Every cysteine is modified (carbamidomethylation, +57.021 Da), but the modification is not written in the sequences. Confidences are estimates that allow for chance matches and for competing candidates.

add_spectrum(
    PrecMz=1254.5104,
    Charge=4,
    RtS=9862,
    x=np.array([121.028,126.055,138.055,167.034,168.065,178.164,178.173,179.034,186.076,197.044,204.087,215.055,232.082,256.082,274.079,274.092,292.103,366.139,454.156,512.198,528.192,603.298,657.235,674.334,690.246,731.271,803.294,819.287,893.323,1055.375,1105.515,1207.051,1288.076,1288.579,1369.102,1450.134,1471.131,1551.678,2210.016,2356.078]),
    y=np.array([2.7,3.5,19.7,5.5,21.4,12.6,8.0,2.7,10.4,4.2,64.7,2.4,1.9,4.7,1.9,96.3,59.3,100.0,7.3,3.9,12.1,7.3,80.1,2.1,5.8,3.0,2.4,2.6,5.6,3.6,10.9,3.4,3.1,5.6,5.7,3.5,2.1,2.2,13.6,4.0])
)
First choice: not identified
Neutral mass: 5014.012 Da

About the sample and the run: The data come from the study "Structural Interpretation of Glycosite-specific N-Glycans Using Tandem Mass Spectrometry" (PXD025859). Recorded for this sample: organism: Mus musculus; material: brain; treatment: untreated; extract: C18 desalting, MAX then HILIC glycopeptide enrichment. Digestion of the proteins employed trypsin. The instrument was Orbitrap Fusion Lumos, and the fragmentation method was HCD.